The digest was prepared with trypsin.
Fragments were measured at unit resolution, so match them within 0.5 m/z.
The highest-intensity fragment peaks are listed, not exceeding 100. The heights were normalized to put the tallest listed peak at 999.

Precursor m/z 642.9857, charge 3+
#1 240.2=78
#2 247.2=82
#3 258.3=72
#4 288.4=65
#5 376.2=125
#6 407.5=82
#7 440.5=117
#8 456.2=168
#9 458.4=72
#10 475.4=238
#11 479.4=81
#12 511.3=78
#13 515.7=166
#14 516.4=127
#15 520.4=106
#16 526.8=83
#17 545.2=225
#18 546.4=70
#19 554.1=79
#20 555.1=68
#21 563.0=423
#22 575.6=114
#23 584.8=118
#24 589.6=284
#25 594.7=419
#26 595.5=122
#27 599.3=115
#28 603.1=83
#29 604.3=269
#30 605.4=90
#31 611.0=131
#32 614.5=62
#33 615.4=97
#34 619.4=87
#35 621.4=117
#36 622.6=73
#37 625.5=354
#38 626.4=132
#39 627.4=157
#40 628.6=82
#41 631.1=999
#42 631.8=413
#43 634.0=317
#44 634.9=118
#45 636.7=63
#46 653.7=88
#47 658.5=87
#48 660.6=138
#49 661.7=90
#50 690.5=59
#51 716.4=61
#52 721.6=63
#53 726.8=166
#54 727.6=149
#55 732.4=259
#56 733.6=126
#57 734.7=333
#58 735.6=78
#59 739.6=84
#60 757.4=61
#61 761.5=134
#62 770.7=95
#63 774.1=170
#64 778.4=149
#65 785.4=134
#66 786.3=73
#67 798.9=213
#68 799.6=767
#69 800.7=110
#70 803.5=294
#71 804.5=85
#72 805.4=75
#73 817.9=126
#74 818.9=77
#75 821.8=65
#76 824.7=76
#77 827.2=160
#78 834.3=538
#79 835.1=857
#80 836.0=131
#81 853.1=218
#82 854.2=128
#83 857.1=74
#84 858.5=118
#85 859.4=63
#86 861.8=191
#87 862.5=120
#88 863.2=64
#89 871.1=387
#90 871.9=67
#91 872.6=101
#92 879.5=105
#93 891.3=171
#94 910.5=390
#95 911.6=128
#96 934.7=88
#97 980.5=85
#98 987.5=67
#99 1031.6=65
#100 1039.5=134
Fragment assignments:
| m/z | ion |
|---|---|
| 475.4 | y4 |
| 604.3 | y5 |
| 732.4 | y6 |
| 879.5 | y7 |
| 980.5 | y8 |
| 563.0 | y10^2 |
| 871.1 | y16^2 |
| 690.5 | b7 |
| 803.5 | b8 |
| 726.8 | b14^2 |
| 770.7 | b15^2 |
| 827.2 | b16^2 |
| 891.3 | b17^2 |
| 785.4 | b8-18 |
| 619.4 | b6 or y11^2 |
| 605.4 | y5+i |
| 733.6 | y6+i |
| 786.3 | b8-18+i |
| 804.5 | b8+i |
Call: SVGEVM(ox)AIGSTFQESLQK (confidence 0.99)
Calculated monoisotopic mass: 1925.9404 Da
Mass error: -2.7 ppm
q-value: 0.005
Precursor neutral mass: 1925.935 Da